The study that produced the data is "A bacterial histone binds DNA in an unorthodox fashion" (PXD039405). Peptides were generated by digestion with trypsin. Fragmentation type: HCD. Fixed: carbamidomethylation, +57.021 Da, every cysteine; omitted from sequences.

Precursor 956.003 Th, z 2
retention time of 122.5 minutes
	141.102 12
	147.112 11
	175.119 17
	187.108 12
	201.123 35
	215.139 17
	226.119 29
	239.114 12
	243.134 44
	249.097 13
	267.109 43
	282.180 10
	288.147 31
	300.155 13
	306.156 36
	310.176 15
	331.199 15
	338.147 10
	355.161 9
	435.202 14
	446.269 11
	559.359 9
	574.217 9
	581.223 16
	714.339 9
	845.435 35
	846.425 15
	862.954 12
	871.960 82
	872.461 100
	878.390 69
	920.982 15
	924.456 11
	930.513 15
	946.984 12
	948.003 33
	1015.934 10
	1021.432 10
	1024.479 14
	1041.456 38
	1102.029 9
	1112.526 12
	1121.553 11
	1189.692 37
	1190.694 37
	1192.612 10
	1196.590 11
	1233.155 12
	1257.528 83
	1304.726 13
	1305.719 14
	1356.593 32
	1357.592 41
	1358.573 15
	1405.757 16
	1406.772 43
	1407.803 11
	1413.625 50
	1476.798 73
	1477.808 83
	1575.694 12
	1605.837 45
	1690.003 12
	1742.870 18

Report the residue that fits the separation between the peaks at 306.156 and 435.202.
That is a gap of 129.046, so it matches glutamate (E) (residue mass 129.043).

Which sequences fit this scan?
1) APHEATDFEIQLLGITR (firm, 99%)

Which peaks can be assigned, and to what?
141.102: a(2)+ | 175.119: y(1)+ | 288.147: b(3)-H2O+ | 306.156: b(3)+ | 338.147: internal HEA | 435.202: b(4)+ | 446.269: y(4)+ | 559.359: y(5)+ | 862.954: y(15)-H2O++ | 871.960: y(15)++ | 872.461: y(15)++ iso1 | 946.984: p-H2O++ | 1189.692: y(10)+ | 1190.694: y(10)+ iso1 | 1304.726: y(11)+ | 1305.719: y(11)+ iso1 | 1405.757: y(12)+ | 1476.798: y(13)+ | 1477.808: y(13)+ iso1 | 1605.837: y(14)+

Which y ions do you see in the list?
y1, y4, y5, y10, y11, y12, y13, y14 and y15.

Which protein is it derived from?
protein-secreting ATPase (B9G79_10890, A0A1Z3N9B2, Bdellovibrio bacteriovorus), residues 459 to 475.

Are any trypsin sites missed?
No missed sites.

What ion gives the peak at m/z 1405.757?
The ion observed at m/z 1405.757 is y(12)+. It represents the last 12 residues (TDFEIQLLGITR), charge 1+.